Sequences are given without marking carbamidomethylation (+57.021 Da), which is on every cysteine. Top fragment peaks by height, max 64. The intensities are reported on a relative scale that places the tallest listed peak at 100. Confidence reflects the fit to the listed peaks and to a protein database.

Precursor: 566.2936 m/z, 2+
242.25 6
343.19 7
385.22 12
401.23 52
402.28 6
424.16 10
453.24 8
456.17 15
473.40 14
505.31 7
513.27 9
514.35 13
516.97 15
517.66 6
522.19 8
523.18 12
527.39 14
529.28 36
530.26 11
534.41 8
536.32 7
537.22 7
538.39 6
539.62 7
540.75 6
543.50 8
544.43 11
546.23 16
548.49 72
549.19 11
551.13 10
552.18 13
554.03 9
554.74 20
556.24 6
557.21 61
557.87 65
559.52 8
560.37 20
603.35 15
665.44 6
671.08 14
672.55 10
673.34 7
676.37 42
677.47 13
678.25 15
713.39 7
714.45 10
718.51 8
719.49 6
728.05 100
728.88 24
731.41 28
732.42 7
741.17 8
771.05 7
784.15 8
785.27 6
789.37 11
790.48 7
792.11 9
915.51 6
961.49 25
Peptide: VAGDLFQPER, very high
Mods: none; Chemical formula: C50H78N14O16; Precursor mass error: +0.6 ppm; Bonds covered: 6 of 9; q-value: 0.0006; From protein: Growth arrest-specific protein 6 (GAS6, Q14393); Residues: 405-414; Neutral mass: 1130.573 Da; Cleavage: one end was not made by the enzyme; Residues the ladder does not order: G3-D4, P8-R10
Peak assignments:
557.21	precursor-H2O²⁺
401.23	y(3)
676.37	y(5)
529.28	y(4)
731.41	b(7)
961.49	y(8)
516.97	y(9)²⁺
603.35	b(6)
456.17	b(5)
677.47	y(5) iso1
530.26	y(4) iso1
789.37	y(6)
714.45	b(7)-NH3
343.19	b(4)
713.39	b(7)-H2O
790.48	y(6) iso1
732.42	b(7) iso1
402.28	y(3) iso1

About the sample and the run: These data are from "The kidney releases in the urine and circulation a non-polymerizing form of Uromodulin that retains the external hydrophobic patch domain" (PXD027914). The sample under study is from Homo sapiens. Experimental condition: method: Orbitrap Fusion Lumos, trypsin digest, CID. The proteins were cleaved with trypsin. Fragmentation mode: CID. Low-resolution MS/MS; allow 0.5 m/z on fragment masses.